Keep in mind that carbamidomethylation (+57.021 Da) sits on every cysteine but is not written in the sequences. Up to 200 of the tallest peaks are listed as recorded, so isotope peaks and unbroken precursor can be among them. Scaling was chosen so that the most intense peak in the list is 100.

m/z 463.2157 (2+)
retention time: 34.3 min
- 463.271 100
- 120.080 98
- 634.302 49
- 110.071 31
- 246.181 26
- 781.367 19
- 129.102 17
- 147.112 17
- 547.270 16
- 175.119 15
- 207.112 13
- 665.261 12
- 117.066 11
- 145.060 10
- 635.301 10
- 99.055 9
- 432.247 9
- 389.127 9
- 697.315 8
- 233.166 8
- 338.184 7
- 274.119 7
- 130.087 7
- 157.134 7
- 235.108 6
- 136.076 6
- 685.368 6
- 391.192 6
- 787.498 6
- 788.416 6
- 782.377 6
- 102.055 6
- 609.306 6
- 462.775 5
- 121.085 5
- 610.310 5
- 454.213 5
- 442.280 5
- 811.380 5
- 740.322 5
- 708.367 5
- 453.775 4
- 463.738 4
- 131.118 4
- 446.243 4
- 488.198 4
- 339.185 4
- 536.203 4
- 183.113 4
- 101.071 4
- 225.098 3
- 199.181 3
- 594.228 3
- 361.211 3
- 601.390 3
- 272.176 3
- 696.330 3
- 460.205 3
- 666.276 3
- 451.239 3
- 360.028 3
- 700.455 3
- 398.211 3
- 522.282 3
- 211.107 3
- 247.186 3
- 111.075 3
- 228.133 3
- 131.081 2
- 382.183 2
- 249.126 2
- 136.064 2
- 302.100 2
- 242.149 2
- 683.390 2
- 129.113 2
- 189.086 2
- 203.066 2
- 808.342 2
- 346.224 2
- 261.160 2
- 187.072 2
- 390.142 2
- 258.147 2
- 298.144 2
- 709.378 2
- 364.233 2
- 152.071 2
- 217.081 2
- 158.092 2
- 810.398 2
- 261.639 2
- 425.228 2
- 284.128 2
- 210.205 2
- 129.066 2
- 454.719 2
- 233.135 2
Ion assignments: 117.066 (a2), 120.080 (imm F), 121.085 (imm F 13C), 129.102 (y1-H2O), 130.087 (y1-NH3), 145.060 (b2), 147.112 (y1), 187.072 (int DA), 203.066 (int SD), 207.112 (int SF-CO), 235.108 (int SF), 246.181 (y2), 247.186 (y2 13C), 274.119 (b3-H2O), 302.100 (int DAD), 361.211 (y3), 382.183 (y7-H2O 2+), 389.127 (int SDAD), 391.192 (y7 2+), 432.247 (y4), 454.213 (parent-H2O 2+), 547.270 (y5), 634.302 (y6), 635.301 (y6 13C), 781.367 (y7), 782.377 (y7 13C)
Sequence: GSFSDADVK [0.99]
Calculated monoisotopic mass: 924.4189 Da
Mass error: -2.2 ppm
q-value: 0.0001
Protein: Thyroid hormone receptor-associated protein 3 (Thrap3, A0A8C2LF43)
Residues: 376-384
Taxon: Cricetulus griseus
Residues the ladder does not order: G1-S2

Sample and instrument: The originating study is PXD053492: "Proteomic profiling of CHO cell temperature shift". Species sampled: Cricetulus griseus. The sample: strain: CHO-K1 (monoclonal antibody producing); material: cells; medium: SFM-II; treatment: temperature shift to 31 °C. Proteins were digested with trypsin. The fragmentation method was HCD, and the measurements were made on Orbitrap Eclipse.